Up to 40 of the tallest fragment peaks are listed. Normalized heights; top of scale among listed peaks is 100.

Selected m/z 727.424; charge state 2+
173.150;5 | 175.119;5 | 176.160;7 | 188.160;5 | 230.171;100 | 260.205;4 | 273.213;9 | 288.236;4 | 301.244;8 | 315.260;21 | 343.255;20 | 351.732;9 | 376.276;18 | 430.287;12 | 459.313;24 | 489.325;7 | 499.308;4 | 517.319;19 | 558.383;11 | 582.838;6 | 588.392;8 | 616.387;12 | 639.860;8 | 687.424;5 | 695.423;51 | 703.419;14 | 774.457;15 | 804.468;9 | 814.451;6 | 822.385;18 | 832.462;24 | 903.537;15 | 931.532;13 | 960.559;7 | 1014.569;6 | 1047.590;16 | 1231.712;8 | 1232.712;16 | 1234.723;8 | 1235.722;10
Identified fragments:
376.276,y1 +K(+229.16)
343.255,b1 +(+229.16)-I
430.287,b2 +S
517.319,b3 +S
616.387,b4 +V
703.419,b5 +S
832.462,b6 +E
931.532,b7 +V
459.313,y2-CH4SO
558.383,y3-CH4SO
687.424,y4-CH4SO
774.457,y5-CH4SO
960.559,y7-CH4SO
1047.590,y8-CH4SO
499.308,b3-H2O
814.451,b6-H2O
1014.569,b8-CH4SO
315.260,a1
489.325,a3
588.392,a4
804.468,a6
903.537,a7
695.423,parent-CH4SO 2+
230.171,tag ion
Peptide: (+229.16)-ISSVSEVM(+15.99)K(+229.16)
Posterior probability: 0.99
Elemental formula: C57[13C]8H114N12[15N]2O20S
Backbone bonds with an ion: 8 of 8
Species: Mus musculus

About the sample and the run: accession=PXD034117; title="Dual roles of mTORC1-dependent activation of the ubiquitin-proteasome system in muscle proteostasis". Material from Mus musculus was analysed. Conditions of this sample: material: skeletal muscle. Proteins were cut into peptides with trypsin. Measurements were performed with Q Exactive HF as the instrument.